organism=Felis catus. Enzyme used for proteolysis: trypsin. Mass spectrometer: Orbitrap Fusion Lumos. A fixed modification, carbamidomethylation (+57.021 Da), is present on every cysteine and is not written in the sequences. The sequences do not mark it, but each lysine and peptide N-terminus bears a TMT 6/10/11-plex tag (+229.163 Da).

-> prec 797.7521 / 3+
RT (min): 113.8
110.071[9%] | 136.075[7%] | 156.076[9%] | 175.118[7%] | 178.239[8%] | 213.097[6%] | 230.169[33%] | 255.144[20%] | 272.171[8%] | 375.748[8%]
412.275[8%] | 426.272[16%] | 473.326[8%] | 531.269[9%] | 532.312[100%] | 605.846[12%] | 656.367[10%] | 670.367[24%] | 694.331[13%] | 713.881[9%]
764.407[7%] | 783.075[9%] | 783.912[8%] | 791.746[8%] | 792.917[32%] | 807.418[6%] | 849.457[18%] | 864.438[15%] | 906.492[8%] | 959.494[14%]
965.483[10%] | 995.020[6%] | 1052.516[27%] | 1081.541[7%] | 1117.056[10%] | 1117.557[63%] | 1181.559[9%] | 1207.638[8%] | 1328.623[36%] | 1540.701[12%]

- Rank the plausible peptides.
    YKTPDFESTGLYGAMPR (prob. 0.99)

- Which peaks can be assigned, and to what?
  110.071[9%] ? | 136.075[7%] immonium Y | 156.076[9%] ? | 175.118[7%] y1 | 178.239[8%] ? | 213.097[6%] ? | 230.169[33%] intact tag | 255.144[20%] y2-NH3 | 272.171[8%] y2 | 375.748[8%] b2++
412.275[8%] ? | 426.272[16%] b3++ | 473.326[8%] ? | 531.269[9%] y5 | 532.312[100%] b5++ | 605.846[12%] b6++ | 656.367[10%] ? | 670.367[24%] b7++ | 694.331[13%] y6 | 713.881[9%] b8++
764.407[7%] b9++ | 783.075[9%] ? | 783.912[8%] b10-H2O++ | 791.746[8%] precursor-H2O+++ | 792.917[32%] b10++ | 807.418[6%] y7 | 849.457[18%] b11++ | 864.438[15%] y8 | 906.492[8%] ? | 959.494[14%] b13++
965.483[10%] y9 | 995.020[6%] b14++ | 1052.516[27%] y10 | 1081.541[7%] ? | 1117.056[10%] ? | 1117.557[63%] ? | 1181.559[9%] y11 | 1207.638[8%] ? | 1328.623[36%] y12 | 1540.701[12%] y14

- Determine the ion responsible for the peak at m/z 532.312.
  Peak m/z 532.312 -> b5++: the first 5 residues (YKTPD), charge 2+.